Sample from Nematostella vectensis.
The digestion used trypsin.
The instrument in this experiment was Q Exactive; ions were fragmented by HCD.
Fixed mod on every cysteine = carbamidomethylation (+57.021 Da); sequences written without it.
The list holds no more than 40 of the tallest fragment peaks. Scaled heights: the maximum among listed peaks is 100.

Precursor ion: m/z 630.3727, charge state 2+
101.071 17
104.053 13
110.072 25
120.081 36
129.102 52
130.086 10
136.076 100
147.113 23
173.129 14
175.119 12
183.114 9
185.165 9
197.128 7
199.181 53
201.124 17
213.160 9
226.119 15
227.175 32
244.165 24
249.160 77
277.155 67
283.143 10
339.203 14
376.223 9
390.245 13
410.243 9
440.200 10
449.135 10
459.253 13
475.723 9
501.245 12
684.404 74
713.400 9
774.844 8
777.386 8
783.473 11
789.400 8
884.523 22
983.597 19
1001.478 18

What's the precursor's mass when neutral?
M = (m/z − 1.00728) × 2 = 1258.731 Da.

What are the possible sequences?
YLVTVPQLAQK, probability 99%

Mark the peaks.
147.113 (y1 +K), 684.404 (y6), 783.473 (y7 +V), 884.523 (y8 +T), 983.597 (y9 +V), 277.155 (b2 +YL), 376.223 (b3 +V), 129.102 (y1-18), 130.086 (y1-17), 249.160 (a2), 173.129 (int(VT-28)), 183.114 (int(VT-18)), 185.165 (int(LV-28)), 197.128 (int(VP)), 201.124 (int(VT)), 213.160 (int(LV)), 226.119 (int(PQ)), 339.203 (int(PQL)), 410.243 (int(PQLA)), 101.071 (Imm-Q), 136.076 (Imm-Y)

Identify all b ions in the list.
b2 and b3.

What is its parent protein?
Luciferin 4-monooxygenase (NEMVEDRAFT_v1g234286, A7RP51), residues 120 to 130.

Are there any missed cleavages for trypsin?
None were missed.